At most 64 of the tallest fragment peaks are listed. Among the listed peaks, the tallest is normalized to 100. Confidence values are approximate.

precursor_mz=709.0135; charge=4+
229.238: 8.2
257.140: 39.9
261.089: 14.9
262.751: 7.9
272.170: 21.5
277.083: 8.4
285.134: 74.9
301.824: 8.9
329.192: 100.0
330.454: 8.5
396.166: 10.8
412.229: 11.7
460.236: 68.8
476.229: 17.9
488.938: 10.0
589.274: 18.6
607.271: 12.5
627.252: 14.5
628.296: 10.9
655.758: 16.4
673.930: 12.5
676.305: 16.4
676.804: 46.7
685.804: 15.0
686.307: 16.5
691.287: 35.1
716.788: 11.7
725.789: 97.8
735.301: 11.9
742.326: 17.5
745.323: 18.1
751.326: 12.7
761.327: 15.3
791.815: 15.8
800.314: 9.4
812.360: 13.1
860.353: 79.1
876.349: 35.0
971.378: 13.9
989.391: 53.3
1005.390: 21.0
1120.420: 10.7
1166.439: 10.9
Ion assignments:
  257.140 a2+
  261.089 internal EM
  272.170 y2+
  277.083 internal M(+15.99)E
  285.134 b2+
  329.192 y3+
  396.166 b3-H2O+
  460.236 y4+
  589.274 y5+
  627.252 b11++
  655.758 b12++
  676.305 y6+
  685.804 b14-H3PO4++
  686.307 b14-H3PO4++ isotope
  691.287 b13++
  725.789 b14-H2O++
  745.323 y7-H3PO4+
  751.326 b15-H3PO4++
  800.314 b15++
  860.353 y8-H3PO4+
  989.391 y9-H3PO4+
Rank 1: HFESTGRAS(+79.97)AEGASMM(+15.99)EDS(+79.97)SEMGPR (confidence 0.45); else HFES(+79.97)TGRASAEGASMM(+15.99)EDS(+79.97)SEMGPR (confidence 0.35); else HFEST(+79.97)GRASAEGASMM(+15.99)EDS(+79.97)SEMGPR (confidence 0.15)
Precursor neutral mass: 2832.025 Da

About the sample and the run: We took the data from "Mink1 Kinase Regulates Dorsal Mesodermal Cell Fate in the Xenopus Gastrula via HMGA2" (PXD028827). Species: Xenopus tropicalis. Data acquired on LTQ Orbitrap Elite.